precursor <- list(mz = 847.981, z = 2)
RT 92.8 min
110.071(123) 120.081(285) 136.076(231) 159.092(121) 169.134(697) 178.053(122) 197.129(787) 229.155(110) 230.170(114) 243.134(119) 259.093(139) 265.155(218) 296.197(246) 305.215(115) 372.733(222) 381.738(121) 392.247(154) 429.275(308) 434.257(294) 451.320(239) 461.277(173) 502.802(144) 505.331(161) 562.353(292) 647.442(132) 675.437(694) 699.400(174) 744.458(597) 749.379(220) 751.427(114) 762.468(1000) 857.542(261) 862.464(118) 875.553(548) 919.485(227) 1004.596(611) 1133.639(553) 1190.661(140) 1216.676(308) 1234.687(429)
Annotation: 265.155 [y2], 461.277 [y4], 392.247 [b1], 505.331 [b2], 562.353 [b3], 675.437 [b4], 762.468 [b5], 875.553 [b6], 1004.596 [b7], 1133.639 [b8], 1234.687 [b9], 744.458 [b5-H2O], 857.542 [b6-H2O], 1216.676 [b9-H2O], 647.442 [a4], 169.134 [internal PV-CO], 197.129 [internal PV], 243.134 [internal LE], 259.093 [internal EE], 296.197 [internal PVV], 120.081 [immonium F], 305.215 [cleaved tag]
First choice: [TMTpro]-SLGLSLEETPVVF (firm)
Mods: a TMTpro tag on the N-terminus | Molecular formula: C72[13C]7H128N14[15N]2O24 | Matched intensity: 73% | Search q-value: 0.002 | Organism: Mus musculus | Order taken from the database: P10-V11, V12-F13

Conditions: Organisms in this study: Acyrthosiphon pisum and Mus musculus. Carbonate membrane enrichment, NEM blocking of free cysteines, Lys-C/trypsin digestion, TMTpro labelling, SDC acid precipitation, DTT de-palmitoylation and iodoacetamide alkylation, high-pH RP fractionation into 20 fractions; nanoLC C18, Orbitrap Exploris 480, HCD. For digestion, trypsin was used. Fragmentation = HCD.